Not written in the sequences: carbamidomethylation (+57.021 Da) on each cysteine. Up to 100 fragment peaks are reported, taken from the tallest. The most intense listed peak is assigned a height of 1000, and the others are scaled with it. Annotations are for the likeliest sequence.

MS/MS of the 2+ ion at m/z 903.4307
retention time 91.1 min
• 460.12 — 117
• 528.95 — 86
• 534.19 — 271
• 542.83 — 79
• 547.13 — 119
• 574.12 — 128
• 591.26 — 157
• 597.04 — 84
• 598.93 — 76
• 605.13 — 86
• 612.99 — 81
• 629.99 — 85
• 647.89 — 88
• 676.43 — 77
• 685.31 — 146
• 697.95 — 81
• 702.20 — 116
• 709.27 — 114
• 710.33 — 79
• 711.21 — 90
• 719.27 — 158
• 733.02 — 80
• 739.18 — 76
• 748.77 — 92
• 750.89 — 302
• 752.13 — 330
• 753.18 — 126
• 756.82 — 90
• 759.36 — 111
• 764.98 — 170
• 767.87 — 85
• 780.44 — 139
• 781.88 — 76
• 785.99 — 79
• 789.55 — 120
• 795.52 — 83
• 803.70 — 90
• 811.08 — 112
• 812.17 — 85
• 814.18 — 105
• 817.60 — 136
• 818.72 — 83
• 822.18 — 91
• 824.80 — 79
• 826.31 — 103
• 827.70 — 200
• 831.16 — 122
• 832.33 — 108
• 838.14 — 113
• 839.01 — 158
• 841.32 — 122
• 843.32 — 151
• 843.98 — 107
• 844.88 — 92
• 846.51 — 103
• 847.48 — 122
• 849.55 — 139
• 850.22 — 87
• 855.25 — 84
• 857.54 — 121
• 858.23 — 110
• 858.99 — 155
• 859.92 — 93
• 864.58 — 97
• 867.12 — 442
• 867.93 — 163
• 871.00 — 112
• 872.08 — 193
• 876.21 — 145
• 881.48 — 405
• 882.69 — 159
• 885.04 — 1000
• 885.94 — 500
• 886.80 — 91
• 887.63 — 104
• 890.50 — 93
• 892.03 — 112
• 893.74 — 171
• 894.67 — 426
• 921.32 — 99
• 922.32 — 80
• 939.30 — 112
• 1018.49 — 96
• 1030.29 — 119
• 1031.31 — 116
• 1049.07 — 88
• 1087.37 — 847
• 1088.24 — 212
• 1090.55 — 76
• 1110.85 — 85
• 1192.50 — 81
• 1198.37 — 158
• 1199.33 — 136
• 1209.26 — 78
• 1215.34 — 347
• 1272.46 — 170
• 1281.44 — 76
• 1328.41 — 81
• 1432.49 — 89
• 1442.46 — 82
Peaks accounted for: {"460.12": "b4-18", "534.19": "y4", "574.12": "b5-17", "591.26": "b5", "605.13": "y5", "702.20": "b6-17", "719.27": "b6", "752.13": "y6", "753.18": "y6 iso1", "867.12": "y7", "867.93": "y7 iso1", "894.67": "prec-18(2+)", "921.32": "b8-18", "939.30": "b8", "1030.29": "y8", "1087.37": "y9", "1088.24": "y9 iso1", "1198.37": "y10-17", "1199.33": "y10-17 iso1", "1215.34": "y10", "1272.46": "b11", "1328.41": "y11", "1432.49": "b12"}
What it could be:
1) SYNLLQGYDFACLNK (99%)
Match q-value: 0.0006; Taxon: Escherichia coli; Order taken from the database: S1-L4, L13-K15

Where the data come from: This sample is of Escherichia coli origin. Conditions of this sample: method: C18 nanoLC, Orbitrap Fusion Lumos, positive mode, DDA CID. Peptides were generated by digestion with trypsin. Ion dissociation was performed by CID. Low-resolution MS/MS; allow 0.5 m/z on fragment masses.